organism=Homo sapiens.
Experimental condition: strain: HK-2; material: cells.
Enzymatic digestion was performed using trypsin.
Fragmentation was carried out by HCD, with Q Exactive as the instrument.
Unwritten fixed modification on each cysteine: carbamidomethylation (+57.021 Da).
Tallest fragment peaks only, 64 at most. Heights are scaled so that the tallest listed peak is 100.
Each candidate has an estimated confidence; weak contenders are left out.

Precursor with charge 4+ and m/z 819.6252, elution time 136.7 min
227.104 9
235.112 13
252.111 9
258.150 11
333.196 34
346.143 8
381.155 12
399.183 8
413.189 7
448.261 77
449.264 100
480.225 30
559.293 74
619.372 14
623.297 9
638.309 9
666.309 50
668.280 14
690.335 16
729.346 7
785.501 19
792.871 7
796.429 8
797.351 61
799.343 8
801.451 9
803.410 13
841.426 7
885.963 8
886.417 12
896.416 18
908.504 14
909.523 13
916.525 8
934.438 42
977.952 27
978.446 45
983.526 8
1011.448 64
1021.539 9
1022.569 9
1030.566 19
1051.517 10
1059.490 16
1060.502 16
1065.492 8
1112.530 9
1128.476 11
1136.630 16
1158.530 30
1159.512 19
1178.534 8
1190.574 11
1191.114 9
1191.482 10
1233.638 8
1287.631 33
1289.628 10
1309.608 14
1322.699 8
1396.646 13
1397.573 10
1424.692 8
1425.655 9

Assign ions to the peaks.
y2 +WK: 333.196
y4 +PE: 559.293
y5 +M: 690.335
y6 +L: 803.410
y8 +QV: 1030.566
y9 +C: 1190.574
y10 +P: 1287.631
y11 +H: 1424.692
y12++ +C: 792.871
y14++ +PW: 934.438
y14+++: 623.297
y15++ +S: 977.952
y16++ +Y: 1059.490
b2 +HN: 252.111
b3 +E: 381.155
b4 +V: 480.225
b5 +W: 666.309
b6 +M: 797.351
b6++: 399.183
b7 +V: 896.416
b8 +D: 1011.448
b9 +F: 1158.530
a5: 638.309
int. PE: 227.104
int. PEW: 413.189
int. PCQVLM: 729.346
y15++ 13C: 978.446

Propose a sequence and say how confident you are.
HNEVWMVDFYSPWCHPCQVLMPEWK
Reliability: almost certain
Could also be: -